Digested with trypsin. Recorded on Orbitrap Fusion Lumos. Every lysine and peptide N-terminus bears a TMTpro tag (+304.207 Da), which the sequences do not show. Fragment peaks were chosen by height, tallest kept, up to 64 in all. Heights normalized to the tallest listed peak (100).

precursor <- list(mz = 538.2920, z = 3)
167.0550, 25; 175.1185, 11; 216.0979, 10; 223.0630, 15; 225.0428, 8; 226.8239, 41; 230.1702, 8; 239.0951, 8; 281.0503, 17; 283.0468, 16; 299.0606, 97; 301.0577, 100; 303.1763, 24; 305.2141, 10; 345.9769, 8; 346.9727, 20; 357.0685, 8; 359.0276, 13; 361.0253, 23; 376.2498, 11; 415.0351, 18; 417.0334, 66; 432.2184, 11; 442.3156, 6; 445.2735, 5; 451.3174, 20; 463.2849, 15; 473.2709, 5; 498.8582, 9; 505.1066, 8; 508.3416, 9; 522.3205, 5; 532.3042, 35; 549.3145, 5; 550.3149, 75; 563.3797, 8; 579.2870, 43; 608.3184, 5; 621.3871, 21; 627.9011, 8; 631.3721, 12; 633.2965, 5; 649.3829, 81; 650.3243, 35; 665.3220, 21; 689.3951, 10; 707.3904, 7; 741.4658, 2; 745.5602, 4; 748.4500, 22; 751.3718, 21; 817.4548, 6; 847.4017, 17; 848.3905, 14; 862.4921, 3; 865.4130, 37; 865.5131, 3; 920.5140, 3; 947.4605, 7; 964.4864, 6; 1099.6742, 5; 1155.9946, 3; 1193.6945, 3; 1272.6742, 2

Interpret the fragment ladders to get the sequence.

The precursor ion (m/z 538.2920, charge 3+) has a neutral mass of 1611.854 Da.

y series from the C-terminal end, starting value H2O + H+ (19.018):
y1 175.1185: +156.1007 = R
y2 303.1763: +128.0578 = Q
y3 432.2184: +129.0421 = E
y4 579.2870: +147.0686 = F
y5 650.3243: +71.0373 = A
y6 751.3718: +101.0475 = T
y7 865.4130: +114.0412 = N
y8 964.4864: +99.0734 = V
Spacing between the final y ion and MH+: 648.38 = a stretch of undetermined residues

Series: b; read from: N-terminus; start: a proton (1.007):
b1 376.2498: +375.2425 = A with the terminal +304.21
b2 463.2849: +87.0351 = S
b3 550.3149: +87.0300 = S
b4 649.3829: +99.0680 = V
b5 748.4500: +99.0671 = V
b6 862.4921: +114.0421 = N

Match: ASSVVNTAFEQR, calculated mass 1611.854 Da.

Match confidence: 99%
Marked peaks: 175.1185 (y1), 216.0979 (int NT), 303.1763 (y2), 305.2141 (intact tag), 376.2498 (b1), 432.2184 (y3), 445.2735 (b2-H2O), 463.2849 (b2), 522.3205 (a3), 532.3042 (b3-H2O), 550.3149 (b3), 579.2870 (y4), 621.3871 (a4), 631.3721 (b4-H2O), 633.2965 (y5-NH3), 649.3829 (b4), 650.3243 (y5), 748.4500 (b5), 751.3718 (y6), 847.4017 (y7-H2O), 848.3905 (y7-NH3), 862.4921 (b6), 865.4130 (y7), 947.4605 (y8-NH3), 964.4864 (y8)